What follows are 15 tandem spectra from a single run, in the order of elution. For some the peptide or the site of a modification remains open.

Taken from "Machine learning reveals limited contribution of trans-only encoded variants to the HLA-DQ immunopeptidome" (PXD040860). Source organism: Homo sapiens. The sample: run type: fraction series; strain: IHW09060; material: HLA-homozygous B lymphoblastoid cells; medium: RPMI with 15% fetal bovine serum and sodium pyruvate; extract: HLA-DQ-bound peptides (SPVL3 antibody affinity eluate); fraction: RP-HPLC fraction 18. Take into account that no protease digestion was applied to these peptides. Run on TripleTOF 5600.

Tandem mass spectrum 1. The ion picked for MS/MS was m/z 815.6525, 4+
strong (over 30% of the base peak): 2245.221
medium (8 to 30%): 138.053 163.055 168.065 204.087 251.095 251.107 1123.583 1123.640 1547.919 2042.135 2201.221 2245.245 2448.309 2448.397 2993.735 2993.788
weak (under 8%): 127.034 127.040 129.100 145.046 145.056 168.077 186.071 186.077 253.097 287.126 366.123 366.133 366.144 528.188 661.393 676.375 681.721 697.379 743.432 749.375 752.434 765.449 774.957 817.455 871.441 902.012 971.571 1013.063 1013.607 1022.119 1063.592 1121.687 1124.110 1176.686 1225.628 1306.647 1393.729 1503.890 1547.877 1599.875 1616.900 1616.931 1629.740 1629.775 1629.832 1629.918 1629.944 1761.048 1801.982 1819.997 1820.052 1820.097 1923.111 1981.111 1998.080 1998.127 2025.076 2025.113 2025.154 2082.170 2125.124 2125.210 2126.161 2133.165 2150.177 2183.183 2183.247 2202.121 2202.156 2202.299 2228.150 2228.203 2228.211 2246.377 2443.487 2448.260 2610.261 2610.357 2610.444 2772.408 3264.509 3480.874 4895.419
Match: no reliable match

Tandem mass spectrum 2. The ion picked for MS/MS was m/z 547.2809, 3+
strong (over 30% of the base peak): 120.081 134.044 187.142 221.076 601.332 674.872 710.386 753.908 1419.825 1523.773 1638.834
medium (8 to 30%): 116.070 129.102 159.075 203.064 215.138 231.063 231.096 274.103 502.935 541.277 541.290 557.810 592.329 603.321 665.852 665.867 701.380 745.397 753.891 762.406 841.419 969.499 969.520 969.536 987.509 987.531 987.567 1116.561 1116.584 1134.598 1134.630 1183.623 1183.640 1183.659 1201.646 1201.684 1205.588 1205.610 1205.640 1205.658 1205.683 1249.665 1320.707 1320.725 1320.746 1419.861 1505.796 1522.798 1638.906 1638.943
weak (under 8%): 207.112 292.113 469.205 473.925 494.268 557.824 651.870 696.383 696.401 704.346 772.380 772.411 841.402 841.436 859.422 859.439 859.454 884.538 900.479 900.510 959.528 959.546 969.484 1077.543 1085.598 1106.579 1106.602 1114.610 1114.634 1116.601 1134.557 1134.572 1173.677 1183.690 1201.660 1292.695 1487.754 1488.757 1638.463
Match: TIKNVRTATESFASD, probability 0.99
PTMs: none
Precursor mass error: -0.3 ppm
Source protein: Pyruvate kinase PKM (PKM, P14618)
What each peak is: y1 = 134.044, y2 = 221.076, y3 = 292.113, b2 = 215.138, b8 = 884.538, b10 = 1114.610, b10++ = 557.810, b11 = 1201.660, b11++ = 601.332, b12++ = 674.872, b13++ = 710.386, b14++ = 753.891, y2-H2O = 203.064, y3-H2O = 274.103, y13-H2O++ = 704.346, b11-H2O = 1183.640, b11-H2O++ = 592.329, b12-H2O++ = 665.852, b13-H2O++ = 701.380, b14-H2O = 1488.757, b14-NH3++ = 745.397, a2 = 187.142, p-H2O+++ = 541.277, Imm-F = 120.081

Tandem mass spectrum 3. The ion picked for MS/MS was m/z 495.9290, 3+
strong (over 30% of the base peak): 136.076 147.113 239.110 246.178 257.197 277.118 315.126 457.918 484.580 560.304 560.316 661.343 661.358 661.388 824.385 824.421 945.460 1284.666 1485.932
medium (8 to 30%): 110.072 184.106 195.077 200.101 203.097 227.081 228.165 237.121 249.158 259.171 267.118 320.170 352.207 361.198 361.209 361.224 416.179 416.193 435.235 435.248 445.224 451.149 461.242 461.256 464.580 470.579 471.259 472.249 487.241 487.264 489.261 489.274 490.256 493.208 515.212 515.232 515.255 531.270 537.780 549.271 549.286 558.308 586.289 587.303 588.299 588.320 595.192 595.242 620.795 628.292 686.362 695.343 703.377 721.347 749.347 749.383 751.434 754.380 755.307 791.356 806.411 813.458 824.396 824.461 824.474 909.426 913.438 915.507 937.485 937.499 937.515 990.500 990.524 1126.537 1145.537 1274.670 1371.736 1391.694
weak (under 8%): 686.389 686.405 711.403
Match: NPVTHIYTAQDVK, probability 0.99
PTMs: none
Precursor mass error: +1.9 ppm
Source protein: Beta-hexosaminidase subunit alpha (HEXA, P06865)
What each peak is: y1 = 147.113, y2 = 246.178, y3 = 361.209, y4 = 489.261, y5 = 560.304, y6 = 661.358, y7 = 824.421, y8 = 937.499, y9++ = 537.780, y10++ = 588.299, y11 = 1274.670, y12 = 1371.736, y12++ = 686.362, y12+++ = 457.918, b5 = 549.271, b11++ = 620.795, y4-H2O = 471.259, y4-NH3 = 472.249, y7-H2O = 806.411, b2-NH3 = 195.077, b5-H2O = 531.270, b8-NH3 = 909.426, b12-H2O++ = 661.343, a2 = 184.106, p-NH3+++ = 490.256, int AQD = 315.126, int TAQD = 416.179, int PVTH = 435.235, int THIY = 515.255, Imm-H = 110.072, Imm-Y = 136.076

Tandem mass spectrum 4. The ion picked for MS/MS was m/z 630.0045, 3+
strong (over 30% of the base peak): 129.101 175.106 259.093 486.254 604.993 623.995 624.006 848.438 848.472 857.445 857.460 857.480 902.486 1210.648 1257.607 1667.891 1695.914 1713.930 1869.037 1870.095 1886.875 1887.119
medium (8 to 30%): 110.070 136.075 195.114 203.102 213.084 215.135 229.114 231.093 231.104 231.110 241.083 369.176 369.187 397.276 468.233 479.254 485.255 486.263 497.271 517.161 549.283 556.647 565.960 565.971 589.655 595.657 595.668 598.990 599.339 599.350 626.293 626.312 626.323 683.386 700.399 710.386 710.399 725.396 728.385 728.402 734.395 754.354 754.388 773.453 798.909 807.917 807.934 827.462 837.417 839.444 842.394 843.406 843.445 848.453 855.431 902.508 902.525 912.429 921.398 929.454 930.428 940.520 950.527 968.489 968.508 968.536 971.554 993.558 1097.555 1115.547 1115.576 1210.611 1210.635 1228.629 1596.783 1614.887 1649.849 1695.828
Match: EEKKEQTIEIKEEVVG, probability 0.90
PTMs: none
Precursor mass error: +4.2 ppm
Source protein: B-lymphocyte antigen CD20 (MS4A1, P11836)
What each peak is: y2 = 175.106, y7 = 773.453, y8 = 902.486, b2 = 259.093, b9 = 1115.547, b10 = 1228.629, b13++ = 807.917, b14 = 1713.930, b14++ = 857.445, b2-H2O = 241.083, b3-H2O = 369.176, b4-H2O = 497.271, b5-H2O = 626.312, b6-H2O = 754.388, b7-H2O = 855.431, b8-H2O = 968.508, b8-NH3++ = 485.255, b9-H2O = 1097.555, b9-H2O++ = 549.283, b10-H2O = 1210.635, b12-H2O++ = 734.395, b13-H2O = 1596.783, b13-H2O++ = 798.909, b14-H2O = 1695.914, b14-H2O++ = 848.438, a2 = 231.093, p-H2O+++ = 623.995, int KEEV = 486.254

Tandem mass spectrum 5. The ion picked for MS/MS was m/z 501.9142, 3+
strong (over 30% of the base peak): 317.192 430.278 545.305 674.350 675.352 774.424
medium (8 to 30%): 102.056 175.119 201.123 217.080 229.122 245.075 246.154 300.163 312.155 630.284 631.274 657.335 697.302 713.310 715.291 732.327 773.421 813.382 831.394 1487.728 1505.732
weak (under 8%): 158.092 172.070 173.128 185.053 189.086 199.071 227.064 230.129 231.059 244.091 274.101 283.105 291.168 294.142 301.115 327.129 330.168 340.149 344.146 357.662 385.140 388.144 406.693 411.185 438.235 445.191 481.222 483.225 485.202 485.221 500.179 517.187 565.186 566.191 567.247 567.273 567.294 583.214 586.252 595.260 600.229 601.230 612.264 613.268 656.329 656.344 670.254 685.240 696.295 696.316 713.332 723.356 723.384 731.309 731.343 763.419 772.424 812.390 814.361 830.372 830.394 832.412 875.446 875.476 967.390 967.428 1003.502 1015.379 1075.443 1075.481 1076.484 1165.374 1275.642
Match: ISEGNETVEDIAAR, probability 0.99
PTMs: none
Precursor mass error: -0.3 ppm
What each peak is: y1 = 175.119, y2 = 246.154, y3 = 317.192, y4 = 430.278, y5 = 545.305, y6 = 674.350, y7 = 773.421, y9 = 1003.502, b2 = 201.123, b3 = 330.168, b6 = 630.284, b7 = 731.309, b8 = 830.394, y1-NH3 = 158.092, y2-NH3 = 229.122, y3-NH3 = 300.163, y6-H2O = 656.329, y6-NH3 = 657.335, b3-H2O = 312.155, b5-H2O = 483.225, b6-H2O = 612.264, b7-H2O = 713.310, b8-H2O = 812.390, b8-NH3 = 813.382, a2 = 173.128, int GN = 172.070, int SE-CO = 189.086, int SE-H2O = 199.071, int SE = 217.080, int ED-H2O = 227.064, int NE = 244.091, int ED = 245.075, int SEG = 274.101, int EGN-H2O = 283.105, int EGN = 301.115, int VED = 344.146, int SEGN = 388.144, int TVED = 445.191, Imm-E = 102.056, y2-NH3 isotope = 230.129

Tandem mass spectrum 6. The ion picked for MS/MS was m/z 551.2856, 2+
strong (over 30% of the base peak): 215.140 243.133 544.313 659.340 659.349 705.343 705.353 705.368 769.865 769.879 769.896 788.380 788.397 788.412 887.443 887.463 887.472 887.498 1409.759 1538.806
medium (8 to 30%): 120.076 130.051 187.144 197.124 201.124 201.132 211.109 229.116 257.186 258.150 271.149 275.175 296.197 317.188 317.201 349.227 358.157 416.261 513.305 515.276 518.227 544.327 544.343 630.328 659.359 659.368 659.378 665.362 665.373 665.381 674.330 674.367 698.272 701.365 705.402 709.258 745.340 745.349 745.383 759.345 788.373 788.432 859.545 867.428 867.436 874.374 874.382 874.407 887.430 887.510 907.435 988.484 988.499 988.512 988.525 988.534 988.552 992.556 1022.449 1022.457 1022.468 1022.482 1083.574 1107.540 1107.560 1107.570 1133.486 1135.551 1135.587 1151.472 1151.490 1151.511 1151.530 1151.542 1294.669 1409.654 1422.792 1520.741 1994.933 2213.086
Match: no reliable match

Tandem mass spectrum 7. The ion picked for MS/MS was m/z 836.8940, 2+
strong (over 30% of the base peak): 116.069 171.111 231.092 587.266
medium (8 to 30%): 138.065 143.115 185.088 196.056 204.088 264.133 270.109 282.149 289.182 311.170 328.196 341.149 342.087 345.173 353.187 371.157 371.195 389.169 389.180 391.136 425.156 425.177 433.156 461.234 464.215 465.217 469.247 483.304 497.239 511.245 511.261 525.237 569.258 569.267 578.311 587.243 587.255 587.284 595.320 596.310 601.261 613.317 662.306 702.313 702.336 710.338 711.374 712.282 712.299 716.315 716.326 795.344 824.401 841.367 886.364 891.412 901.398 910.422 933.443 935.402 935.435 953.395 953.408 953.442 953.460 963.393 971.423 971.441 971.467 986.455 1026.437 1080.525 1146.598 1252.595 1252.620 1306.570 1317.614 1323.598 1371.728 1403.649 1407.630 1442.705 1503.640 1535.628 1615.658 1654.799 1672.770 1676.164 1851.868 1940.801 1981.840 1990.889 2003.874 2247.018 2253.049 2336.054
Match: GLANGTVNDEPTTATDP, probability 0.90
PTMs: none
Precursor mass error: +8.8 ppm
Source protein: NEDD4-like E3 ubiquitin-protein ligase WWP2 (WWP2, O00308)
What each peak is: y1 = 116.069, y2 = 231.092, y7 = 702.336, y13 = 1317.614, b2 = 171.111, b7 = 613.317, b10 = 971.441, b15 = 1442.705, y6-H2O = 587.266, b6-NH3 = 497.239, b7-H2O = 595.320, b7-NH3 = 596.310, b8-NH3 = 710.338, b9-H2O = 824.401, b10-H2O = 953.442, b13-H2O = 1252.595, b14-H2O = 1323.598, a2 = 143.115, p = 1672.770, int PTTA = 371.195, int TATD = 389.169

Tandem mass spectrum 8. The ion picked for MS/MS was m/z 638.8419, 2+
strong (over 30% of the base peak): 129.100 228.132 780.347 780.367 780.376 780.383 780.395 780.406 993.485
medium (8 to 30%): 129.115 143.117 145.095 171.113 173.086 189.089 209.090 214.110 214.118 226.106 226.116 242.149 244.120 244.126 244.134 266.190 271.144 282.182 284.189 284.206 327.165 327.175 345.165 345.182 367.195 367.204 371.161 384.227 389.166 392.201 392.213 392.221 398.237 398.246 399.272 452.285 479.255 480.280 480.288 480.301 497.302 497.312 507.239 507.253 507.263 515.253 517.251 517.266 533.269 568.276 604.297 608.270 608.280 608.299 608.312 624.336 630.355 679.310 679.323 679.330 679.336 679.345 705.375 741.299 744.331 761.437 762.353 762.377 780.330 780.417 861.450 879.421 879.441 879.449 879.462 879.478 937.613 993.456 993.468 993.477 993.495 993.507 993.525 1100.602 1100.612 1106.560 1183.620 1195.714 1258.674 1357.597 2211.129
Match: GILNVTATDKSTG, probability 0.99
PTMs: none
Precursor mass error: +1.7 ppm
What each peak is: y4 = 392.213, y5 = 507.239, y6 = 608.280, y7 = 679.323, y8 = 780.376, y9 = 879.441, y10 = 993.485, y11 = 1106.560, b2 = 171.113, b3 = 284.189, b4 = 398.237, b5 = 497.312, b11 = 1100.602, y8-H2O = 762.353, y9-H2O = 861.450, b3-H2O = 266.190, b5-NH3 = 480.280, b12-H2O = 1183.620, a2 = 143.117, int TDK-H2O = 327.165, int TDK = 345.182, int TATD = 389.166

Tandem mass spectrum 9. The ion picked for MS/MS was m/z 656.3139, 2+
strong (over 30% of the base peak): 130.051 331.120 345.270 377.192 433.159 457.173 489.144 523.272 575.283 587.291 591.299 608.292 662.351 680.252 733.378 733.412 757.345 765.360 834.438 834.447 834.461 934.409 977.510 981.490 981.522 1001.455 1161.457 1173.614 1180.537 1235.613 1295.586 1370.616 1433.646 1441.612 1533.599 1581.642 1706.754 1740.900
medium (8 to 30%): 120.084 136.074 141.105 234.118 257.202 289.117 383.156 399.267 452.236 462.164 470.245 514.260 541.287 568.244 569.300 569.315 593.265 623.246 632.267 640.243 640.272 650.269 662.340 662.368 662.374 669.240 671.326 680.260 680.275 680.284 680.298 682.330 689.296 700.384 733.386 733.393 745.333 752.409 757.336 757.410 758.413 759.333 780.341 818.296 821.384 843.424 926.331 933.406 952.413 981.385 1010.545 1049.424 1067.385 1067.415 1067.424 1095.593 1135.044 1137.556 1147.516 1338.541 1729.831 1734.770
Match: SENFTAATDLSR, probability 0.90
PTMs: none
Precursor mass error: +2.3 ppm
Source protein: Tumor necrosis factor receptor superfamily member 19 (TNFRSF19, Q9NS68)
What each peak is: y5 = 591.299, y6 = 662.351, y7 = 733.386, y8 = 834.438, y9 = 981.490, b3 = 331.120, b6 = 650.269, b6-H2O = 632.267

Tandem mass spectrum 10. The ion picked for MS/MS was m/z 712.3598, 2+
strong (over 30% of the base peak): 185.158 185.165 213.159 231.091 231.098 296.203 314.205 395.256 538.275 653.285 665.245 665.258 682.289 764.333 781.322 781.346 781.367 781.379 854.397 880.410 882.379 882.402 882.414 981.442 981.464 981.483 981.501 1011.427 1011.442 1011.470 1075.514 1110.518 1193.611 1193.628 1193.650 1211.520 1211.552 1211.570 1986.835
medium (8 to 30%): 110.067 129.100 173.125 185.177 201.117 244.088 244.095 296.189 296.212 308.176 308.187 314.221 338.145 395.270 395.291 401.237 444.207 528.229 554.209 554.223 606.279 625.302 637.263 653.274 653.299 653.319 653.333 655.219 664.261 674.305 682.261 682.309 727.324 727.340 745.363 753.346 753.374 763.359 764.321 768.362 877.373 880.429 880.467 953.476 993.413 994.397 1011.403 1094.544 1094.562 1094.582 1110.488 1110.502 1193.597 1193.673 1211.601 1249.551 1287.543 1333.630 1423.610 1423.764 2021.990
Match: LVTVQDTEAHVPD, probability 0.99
PTMs: none
Precursor mass error: +4.2 ppm
Source protein: Major vault protein (MVP, Q14764)
What each peak is: y2 = 231.098, y9 = 1011.442, y10 = 1110.502, y11 = 1211.552, y11++ = 606.279, b2 = 213.159, b3 = 314.205, b10 = 1094.544, b11 = 1193.611, a2 = 185.165

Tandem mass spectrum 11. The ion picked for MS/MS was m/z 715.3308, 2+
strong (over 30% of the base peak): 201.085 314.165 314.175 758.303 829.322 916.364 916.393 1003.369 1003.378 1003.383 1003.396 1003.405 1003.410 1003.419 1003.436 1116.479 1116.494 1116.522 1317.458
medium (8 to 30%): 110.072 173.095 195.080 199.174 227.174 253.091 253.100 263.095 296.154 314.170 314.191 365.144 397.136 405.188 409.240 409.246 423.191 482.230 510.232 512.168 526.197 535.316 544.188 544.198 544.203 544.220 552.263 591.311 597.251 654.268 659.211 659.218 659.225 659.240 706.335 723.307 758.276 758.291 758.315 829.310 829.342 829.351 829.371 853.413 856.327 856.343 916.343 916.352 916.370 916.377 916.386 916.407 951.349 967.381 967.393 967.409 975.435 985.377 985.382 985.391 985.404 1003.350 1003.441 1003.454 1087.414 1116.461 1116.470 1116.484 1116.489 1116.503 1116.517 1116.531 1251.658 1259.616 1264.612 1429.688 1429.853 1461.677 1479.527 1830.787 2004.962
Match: EALLSSAVDHGSDE, probability 0.99
PTMs: none
Precursor mass error: +7.1 ppm
Source protein: T-complex protein 1 subunit beta (CCT2, P78371)
What each peak is: y5 = 544.198, y6 = 659.225, y7 = 758.291, y9 = 916.364, y10 = 1003.396, y11 = 1116.479, b2 = 201.085, b3 = 314.170, y10-H2O = 985.382, b4-H2O = 409.246, int AVDH = 423.191, Imm-H = 110.072

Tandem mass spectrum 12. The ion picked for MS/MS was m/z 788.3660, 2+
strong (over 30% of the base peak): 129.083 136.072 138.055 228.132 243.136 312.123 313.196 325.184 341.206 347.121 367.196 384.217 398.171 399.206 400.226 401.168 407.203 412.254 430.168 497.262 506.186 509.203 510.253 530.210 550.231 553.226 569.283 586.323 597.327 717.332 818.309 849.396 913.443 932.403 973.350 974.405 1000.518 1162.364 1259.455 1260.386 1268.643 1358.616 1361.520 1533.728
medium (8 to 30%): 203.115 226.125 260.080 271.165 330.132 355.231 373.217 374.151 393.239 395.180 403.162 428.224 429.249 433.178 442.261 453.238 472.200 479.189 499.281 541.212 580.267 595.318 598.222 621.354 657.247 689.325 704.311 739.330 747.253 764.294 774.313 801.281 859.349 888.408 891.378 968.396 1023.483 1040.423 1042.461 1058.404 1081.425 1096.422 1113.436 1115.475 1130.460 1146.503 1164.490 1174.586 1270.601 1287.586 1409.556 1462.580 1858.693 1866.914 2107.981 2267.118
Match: GAVLASSGDLENDEQA, probability 0.90
PTMs: none
Precursor mass error: +7.3 ppm
Source protein: Ragulator complex protein LAMTOR4 (LAMTOR4, Q0VGL1)
What each peak is: y11 = 1164.490, b3 = 228.132, b4 = 341.206, b5 = 412.254, b6 = 499.281, b7 = 586.323, b11 = 1000.518, b14 = 1358.616, y3-NH3 = 330.132, y9-NH3 = 973.350

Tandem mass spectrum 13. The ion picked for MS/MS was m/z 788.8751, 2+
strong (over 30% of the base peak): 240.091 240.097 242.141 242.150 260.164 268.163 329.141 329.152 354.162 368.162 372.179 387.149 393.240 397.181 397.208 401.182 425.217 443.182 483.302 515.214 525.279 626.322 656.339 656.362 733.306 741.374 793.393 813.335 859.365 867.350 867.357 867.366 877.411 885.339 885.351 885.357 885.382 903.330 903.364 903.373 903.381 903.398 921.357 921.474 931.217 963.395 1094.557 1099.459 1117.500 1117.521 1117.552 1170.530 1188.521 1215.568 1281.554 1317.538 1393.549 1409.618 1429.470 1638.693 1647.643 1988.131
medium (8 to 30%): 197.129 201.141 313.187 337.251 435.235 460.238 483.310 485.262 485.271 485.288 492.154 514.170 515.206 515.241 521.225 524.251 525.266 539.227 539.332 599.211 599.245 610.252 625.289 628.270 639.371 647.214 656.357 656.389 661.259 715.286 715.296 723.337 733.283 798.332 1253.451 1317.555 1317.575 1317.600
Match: SPSDSSTASTPVAEQI, probability 0.90
PTMs: none
Precursor mass error: +5.9 ppm
Source protein: Drebrin (DBN1, Q16643)
What each peak is: y2 = 260.164, y4 = 460.238, y6 = 656.362, b4 = 387.149, b8 = 733.306, b10 = 921.357, b12 = 1117.500, b13 = 1188.521, b14 = 1317.575, y2-H2O = 242.150, y3-NH3 = 372.179, b8-H2O = 715.286, b10-H2O = 903.373, b12-H2O = 1099.459, b13-H2O = 1170.530

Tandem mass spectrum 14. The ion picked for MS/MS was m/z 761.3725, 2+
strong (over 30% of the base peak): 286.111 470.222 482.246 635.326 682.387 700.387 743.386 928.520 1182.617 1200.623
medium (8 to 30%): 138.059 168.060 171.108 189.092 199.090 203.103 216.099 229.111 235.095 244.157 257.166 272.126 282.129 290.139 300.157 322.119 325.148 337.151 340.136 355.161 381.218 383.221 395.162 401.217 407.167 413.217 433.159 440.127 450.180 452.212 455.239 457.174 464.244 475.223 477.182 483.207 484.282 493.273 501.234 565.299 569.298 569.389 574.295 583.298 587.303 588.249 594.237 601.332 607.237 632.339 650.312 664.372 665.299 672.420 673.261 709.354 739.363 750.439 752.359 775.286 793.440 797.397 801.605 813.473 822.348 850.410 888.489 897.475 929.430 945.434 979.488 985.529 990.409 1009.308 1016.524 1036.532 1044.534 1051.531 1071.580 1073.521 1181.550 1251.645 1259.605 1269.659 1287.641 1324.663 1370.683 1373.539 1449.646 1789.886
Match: LPTTSTVIDGSQSTD, probability 0.99
PTMs: none
Precursor mass error: +6.5 ppm
Source protein: Dyslexia-associated protein KIAA0319-like protein (KIAA0319L, Q8IZA0)
What each peak is: y2 = 235.095, y3 = 322.119, y4 = 450.180, y6 = 594.237, y8 = 822.348, b6 = 601.332, b7 = 700.387, b8 = 813.473, b9 = 928.520, b10 = 985.529, b12 = 1200.623, b13 = 1287.641, y4-NH3 = 433.159, b5-H2O = 482.246, b6-H2O = 583.298, b7-H2O = 682.387, b12-H2O = 1182.617, b13-H2O = 1269.659, b14-H2O = 1370.683, p-H2O++ = 752.359, int TTS-H2O = 272.126, int TTS = 290.139, int PTT = 300.157, int PTTSTV = 587.303

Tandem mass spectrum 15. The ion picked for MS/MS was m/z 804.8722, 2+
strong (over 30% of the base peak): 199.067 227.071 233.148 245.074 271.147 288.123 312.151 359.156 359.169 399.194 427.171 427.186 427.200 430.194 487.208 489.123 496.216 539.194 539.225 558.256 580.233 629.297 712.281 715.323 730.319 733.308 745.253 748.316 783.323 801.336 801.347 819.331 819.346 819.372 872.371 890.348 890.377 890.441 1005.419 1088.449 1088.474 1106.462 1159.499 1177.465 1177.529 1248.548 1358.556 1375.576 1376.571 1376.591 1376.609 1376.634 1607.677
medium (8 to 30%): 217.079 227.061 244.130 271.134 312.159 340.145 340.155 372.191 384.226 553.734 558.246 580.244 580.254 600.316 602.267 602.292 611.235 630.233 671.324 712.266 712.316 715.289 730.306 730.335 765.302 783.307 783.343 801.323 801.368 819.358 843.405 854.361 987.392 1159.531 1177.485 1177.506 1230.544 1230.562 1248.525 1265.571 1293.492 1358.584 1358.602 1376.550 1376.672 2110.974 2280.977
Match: no peptide assigned